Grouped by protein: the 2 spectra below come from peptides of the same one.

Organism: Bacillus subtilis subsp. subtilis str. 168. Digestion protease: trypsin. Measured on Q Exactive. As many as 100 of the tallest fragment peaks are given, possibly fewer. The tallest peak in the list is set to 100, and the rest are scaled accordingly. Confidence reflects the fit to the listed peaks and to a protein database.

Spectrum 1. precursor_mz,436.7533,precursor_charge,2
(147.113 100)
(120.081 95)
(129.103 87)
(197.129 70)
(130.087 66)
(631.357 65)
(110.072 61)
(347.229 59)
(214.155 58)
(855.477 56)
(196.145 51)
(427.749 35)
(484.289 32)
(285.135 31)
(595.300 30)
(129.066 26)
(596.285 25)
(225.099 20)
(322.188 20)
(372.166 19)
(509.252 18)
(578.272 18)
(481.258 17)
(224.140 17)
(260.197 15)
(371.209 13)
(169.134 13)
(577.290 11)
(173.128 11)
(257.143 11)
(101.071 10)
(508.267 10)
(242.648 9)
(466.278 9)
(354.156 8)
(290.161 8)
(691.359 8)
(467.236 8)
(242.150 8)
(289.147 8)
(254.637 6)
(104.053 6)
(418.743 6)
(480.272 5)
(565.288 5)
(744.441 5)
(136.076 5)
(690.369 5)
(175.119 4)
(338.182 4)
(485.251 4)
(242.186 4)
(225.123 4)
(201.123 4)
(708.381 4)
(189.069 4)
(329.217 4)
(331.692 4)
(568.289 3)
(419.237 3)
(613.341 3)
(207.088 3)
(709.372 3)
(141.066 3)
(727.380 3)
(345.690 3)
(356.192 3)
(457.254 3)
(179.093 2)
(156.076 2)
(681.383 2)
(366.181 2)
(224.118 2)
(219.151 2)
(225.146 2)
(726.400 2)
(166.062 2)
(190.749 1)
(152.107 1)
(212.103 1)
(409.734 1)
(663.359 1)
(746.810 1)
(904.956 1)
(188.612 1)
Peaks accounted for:
147.113: y(1)
120.081: imm(F)
129.103: y(1)-H2O
130.087: y(1)-NH3
631.357: y(5)
110.072: imm(H)
347.229: y(3)
214.155: a(2)
427.749: parent-H2O++
484.289: y(4)
285.135: int FH
595.300: b(5)-H2O
596.285: b(5)-NH3
225.099: int HS
372.166: int FHS
509.252: b(4)-NH3
224.140: b(2)-H2O
260.197: y(2)
371.209: b(3)-H2O
173.128: int SL-CO
101.071: a(1)
508.267: b(4)-H2O
242.648: y(4)++
466.278: y(4)-H2O
354.156: int FHS-H2O
242.150: b(2)
254.637: b(4)-H2O++
744.441: y(6)
338.182: int HSL
485.251: int IFHS
242.186: y(2)-H2O
225.123: b(2)-NH3
201.123: int SL
708.381: b(6)-H2O
329.217: y(3)-H2O
613.341: y(5)-H2O
207.088: int HS-H2O
709.372: b(6)-NH3
726.400: b(6)
Best candidate: QIFHSLK
How sure: very high

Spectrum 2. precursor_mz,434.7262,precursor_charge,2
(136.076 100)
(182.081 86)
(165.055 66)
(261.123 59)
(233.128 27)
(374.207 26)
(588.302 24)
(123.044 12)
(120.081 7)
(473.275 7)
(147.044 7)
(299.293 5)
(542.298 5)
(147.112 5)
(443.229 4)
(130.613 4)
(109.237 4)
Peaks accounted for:
136.076: imm(Y)
182.081: y(1)
261.123: b(2)
233.128: a(2)
374.207: b(3)
588.302: b(5)
473.275: b(4)
Best candidate: PYIVDVY
How sure: very high

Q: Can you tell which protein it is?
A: Enolase (eno, P37869).

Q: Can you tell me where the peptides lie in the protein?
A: PYIVDVY (2-8), QIFHSLK (184-190).

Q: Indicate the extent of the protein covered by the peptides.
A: Of the 430 residues in the protein, the peptides cover 14, or 3%.